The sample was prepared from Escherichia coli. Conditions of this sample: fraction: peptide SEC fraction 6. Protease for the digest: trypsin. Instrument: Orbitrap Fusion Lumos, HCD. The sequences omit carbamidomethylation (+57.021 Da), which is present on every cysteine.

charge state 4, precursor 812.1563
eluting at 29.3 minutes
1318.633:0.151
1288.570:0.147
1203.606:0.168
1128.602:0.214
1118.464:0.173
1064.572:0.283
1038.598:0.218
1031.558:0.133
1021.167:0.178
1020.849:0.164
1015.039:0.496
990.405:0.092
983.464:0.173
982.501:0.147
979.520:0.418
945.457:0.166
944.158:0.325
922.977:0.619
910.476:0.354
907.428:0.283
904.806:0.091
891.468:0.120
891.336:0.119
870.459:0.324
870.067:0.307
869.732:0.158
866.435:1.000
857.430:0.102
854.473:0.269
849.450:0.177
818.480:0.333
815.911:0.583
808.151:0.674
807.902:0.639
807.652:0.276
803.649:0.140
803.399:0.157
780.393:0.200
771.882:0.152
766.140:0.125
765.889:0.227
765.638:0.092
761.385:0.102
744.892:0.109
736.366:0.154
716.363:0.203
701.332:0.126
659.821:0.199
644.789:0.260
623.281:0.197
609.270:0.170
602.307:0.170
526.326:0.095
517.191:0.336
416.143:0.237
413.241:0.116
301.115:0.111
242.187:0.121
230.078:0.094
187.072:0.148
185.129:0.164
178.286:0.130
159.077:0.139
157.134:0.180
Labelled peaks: {"y10": 1203.606, "y10++": 602.307, "y11 +N(+0.98)": 1318.633, "y11++": 659.821, "y12++ +I": 716.363, "y13++ +Q": 780.393, "y14++ +A": 815.911, "y15++ +T": 866.435, "y16++ +L": 922.977, "y17++ +L": 979.520, "y18++ +A": 1015.039, "y19++ +V": 1064.572, "y20++ +Q": 1128.602, "y24+++": 891.468, "y25+++ +G": 910.476, "y26+++ +T": 944.158, "y27+++ +D": 982.501, "y28++++ +N": 765.638, "b2 +DA": 187.072, "b3 +N": 301.115, "b4 +D": 416.143, "b5 +T": 517.191, "b9": 891.336, "b10 +V": 990.405, "b11 +Q": 1118.464, "b13 +VA": 1288.570, "y13-NH3++": 771.882, "y15-H2O++": 857.430, "a2": 159.077, "precursor-H2O++++": 807.652, "precursor-NH3++++": 807.902, "int. AL-CO": 157.134, "int. AL": 185.129, "int. ND": 230.078, "y28++++ isotope": 765.889, "y28++++ 2nd isotope": 766.140, "precursor-NH3++++ isotope": 808.151}
Sequences that fit:
1. DANDTGSTEVQVALLTAQIN(+0.98)HLQGHFAEHK, probability 0.98
Modifications: deamidation on N20; Calculated monoisotopic mass: 3244.5749 Da; Error: +6.5 ppm; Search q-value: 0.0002; Source protein: Small ribosomal subunit protein uS15 (rpsO, Q8X9M2); Position in protein: 18-47; Observed mass: 3244.596 Da